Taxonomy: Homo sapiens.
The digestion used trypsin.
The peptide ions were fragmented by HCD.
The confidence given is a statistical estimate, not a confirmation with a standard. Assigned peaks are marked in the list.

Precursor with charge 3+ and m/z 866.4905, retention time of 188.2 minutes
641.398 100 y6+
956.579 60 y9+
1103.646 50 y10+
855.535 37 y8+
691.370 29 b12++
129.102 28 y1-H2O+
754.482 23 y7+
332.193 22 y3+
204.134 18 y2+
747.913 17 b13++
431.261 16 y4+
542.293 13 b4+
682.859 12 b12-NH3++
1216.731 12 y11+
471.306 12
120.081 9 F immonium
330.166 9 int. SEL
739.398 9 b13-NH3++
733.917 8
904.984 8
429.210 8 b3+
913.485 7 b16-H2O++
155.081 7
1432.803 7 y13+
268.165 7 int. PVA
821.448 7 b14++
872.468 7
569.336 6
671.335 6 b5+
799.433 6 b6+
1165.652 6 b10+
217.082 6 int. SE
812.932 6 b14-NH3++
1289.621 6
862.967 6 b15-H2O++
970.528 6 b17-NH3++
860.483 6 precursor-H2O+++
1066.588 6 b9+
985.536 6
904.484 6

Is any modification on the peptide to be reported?
Yes, the following: carbamylation on the N-terminus.

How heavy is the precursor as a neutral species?
M = (m/z − 1.00728) × 3 = 2596.450 Da.

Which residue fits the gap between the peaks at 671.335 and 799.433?
Here the gap is 128.098, a match for lysine (K) with its residue mass of 128.095.

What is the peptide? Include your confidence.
{"(+43.01)-KQEIEKPVAVSELFTTLPIVQGK": 0.99}

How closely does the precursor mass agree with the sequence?
The mass error is +0.8 ppm, as the calculated m/z is 866.4898.